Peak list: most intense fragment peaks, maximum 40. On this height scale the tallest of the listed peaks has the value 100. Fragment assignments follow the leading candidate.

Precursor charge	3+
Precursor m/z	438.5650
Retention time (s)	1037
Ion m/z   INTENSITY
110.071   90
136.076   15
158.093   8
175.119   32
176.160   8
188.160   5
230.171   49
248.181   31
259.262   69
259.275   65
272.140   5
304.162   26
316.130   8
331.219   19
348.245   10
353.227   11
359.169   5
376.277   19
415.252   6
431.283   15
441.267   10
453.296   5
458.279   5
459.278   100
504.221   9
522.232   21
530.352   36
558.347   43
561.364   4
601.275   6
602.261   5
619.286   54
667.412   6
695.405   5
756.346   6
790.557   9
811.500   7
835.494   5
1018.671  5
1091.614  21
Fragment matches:
ion	m/z
y1	175.119
y2	304.162
y3	522.232
y4	619.286
y5	756.346
b1	331.219
b2	459.278
b3	558.347
b4	695.405
y1-NH3	158.093
y3-H2O	504.221
y4-H2O	601.275
y4-NH3	602.261
b2-H2O	441.267
a2	431.283
a3	530.352
a4	667.412
internal PW(diox)	316.130
immonium H	110.071
tag ion	230.171
Sequence: (tmt)-TQVHPW(diox)ER [strong, 90%]
Formula: C55[13C]4H89N16[15N]O17
Mass error: +0.4 ppm
Source protein: Glutamine synthetase (glnA, P12425)
Taxon: Bacillus subtilis
Precursor neutral mass: 1312.673 Da
Order not fixed by the main ion series: none

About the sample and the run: Source organism: Bacillus subtilis PY79. Recorded for this sample: strain: PY79; material: mature spores; extract: high pH reversed-phase peptide fraction; fraction: 4. Protease for the digest: trypsin. Instrument for these spectra: Orbitrap Fusion.